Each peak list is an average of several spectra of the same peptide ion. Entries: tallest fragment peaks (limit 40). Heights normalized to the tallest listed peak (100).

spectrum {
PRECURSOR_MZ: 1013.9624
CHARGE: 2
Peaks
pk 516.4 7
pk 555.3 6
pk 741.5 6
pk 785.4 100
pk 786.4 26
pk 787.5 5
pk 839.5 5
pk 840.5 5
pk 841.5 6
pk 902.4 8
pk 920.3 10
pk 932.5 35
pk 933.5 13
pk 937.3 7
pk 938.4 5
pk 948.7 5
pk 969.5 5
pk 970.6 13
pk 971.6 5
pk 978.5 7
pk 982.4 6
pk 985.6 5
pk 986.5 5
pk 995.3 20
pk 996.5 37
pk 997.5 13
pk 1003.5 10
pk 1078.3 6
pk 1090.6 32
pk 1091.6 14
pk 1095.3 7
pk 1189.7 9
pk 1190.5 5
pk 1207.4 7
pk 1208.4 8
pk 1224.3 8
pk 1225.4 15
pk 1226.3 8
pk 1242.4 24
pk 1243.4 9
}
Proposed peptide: FNADNM[+15.9949]EVSAFPGDVEIR
Posterior probability: 90%
PTMs: oxidation on M6
Calculated mass: 2025.9102 Da
Share of listed intensity explained: 67%
Bond coverage: 6 of 17
From protein: Xylulose kinase (Xylb, Q3MIF4)
Protein's organism: Rattus norvegicus
Fragment ions: y7 (785.4) | y8 (932.5) | y10 (1090.6) | y7 isotope (786.4) | b11 (1242.4) | b11-NH3 (1225.4) | y10 isotope (1091.6) | y8 isotope (933.5) | b8-NH3 (920.3) | y9 (1003.5) | y11 (1189.7) | b11 isotope (1243.4) | b11-NH3 isotope (1226.3) | b10 (1095.3) | b8 (937.3) | y4 (516.4) | b10-NH3 (1078.3) | y9-NH3 (986.5) | b8 isotope (938.4) | y9-H2O (985.6) | y11 isotope (1190.5)

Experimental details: The sample originates from Rattus norvegicus. Fragmentation was done with CID. Fragment masses are of low resolution, good to about 0.5 m/z.